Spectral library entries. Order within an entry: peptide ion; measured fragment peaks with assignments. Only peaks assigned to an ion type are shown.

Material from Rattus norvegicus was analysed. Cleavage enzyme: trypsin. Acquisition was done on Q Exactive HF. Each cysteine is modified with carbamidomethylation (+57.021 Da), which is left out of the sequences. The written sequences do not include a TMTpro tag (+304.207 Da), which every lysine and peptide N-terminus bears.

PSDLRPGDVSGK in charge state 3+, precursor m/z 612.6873
BEGIN PEAKS
(270.108,4) [int(PGD)]
(305.214,6) [intact tag]
(451.320,4) [y1]
(508.341,5) [y2]
(595.373,9) [y3]
(604.326,46) [b3]
(694.442,16) [y4]
(717.412,3) [b4]
(856.484,7) [b5-NH3]
(873.510,6) [b5]
(963.542,16) [y7]
(1125.586,2) [b8-NH3]
(1142.612,20) [b8]
(1232.727,72) [y9]
(1836.045,100) [precursor]
END PEAKS
Confidence in the match: 99%